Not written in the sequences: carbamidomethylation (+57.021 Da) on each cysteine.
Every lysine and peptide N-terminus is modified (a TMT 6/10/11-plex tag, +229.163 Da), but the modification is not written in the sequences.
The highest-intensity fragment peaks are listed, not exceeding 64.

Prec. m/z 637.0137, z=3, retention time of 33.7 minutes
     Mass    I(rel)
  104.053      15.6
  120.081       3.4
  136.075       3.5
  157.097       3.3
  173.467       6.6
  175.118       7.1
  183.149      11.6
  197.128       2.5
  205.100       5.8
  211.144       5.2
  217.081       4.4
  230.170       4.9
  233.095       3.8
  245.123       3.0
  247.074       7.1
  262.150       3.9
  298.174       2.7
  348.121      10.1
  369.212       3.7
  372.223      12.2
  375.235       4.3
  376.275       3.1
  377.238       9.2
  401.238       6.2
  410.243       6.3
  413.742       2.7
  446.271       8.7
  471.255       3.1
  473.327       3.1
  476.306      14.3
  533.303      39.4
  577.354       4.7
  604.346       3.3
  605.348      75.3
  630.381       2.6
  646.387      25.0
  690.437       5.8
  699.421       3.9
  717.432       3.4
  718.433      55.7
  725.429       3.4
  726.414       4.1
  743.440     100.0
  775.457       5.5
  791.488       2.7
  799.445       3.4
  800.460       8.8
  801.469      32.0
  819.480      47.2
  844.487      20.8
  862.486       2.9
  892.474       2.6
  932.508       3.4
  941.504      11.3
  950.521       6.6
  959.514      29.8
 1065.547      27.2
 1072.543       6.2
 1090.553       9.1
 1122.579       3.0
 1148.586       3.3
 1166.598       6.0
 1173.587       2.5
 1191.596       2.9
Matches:
1. FVEITMDTPLSALSR - secure
Matched intensity: 90% | Bond coverage: 14 of 14 | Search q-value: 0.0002 | Source protein: Cystathionine beta-synthase (CTHT_0022050, G0S402) | Measured neutral mass: 1908.019 Da | Order not fixed by the main ion series: none
Peak annotations: y7 at 743.44 | b3 at 605.35 | b4 at 718.43 | b5 at 819.48 | y5 at 533.30 | b5-H2O at 801.47 | y9 at 959.51 | b7 at 1065.55 | y6 at 646.39 | y8 at 844.49 | immonium M at 104.05 | b2 at 476.31 | y7++ at 372.22 | int PL-CO at 183.15 | y9-H2O at 941.50 | int TMD at 348.12 | b1 at 377.24 | y10 at 1090.55 | y4 at 446.27 | y1 at 175.12 | int MD at 247.07 | b6 at 950.52 | y10-H2O at 1072.54 | b8 at 1166.60 | int TM-CO at 205.10 | a4 at 690.44 | int PL at 211.14 | cleaved tag at 230.17 | a3 at 577.35 | int DT at 217.08 | y3 at 375.24 | y7-NH3 at 726.41 | y2 at 262.15 | int TM at 233.10 | int PLSA at 369.21 | b6-H2O at 932.51 | y7-H2O at 725.43 | immonium F at 120.08 | b8-H2O at 1148.59 | y9-H2O++ at 471.26 | y2-NH3 at 245.12 | y11 at 1191.60 | a5 at 791.49 | y8-H2O++ at 413.74 | int PLS at 298.17 | y11-H2O at 1173.59

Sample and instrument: This one is from Thermochaetoides thermophila. Digestion enzyme: trypsin. MS2 spectra: HCD, acquired on Q Exactive Plus.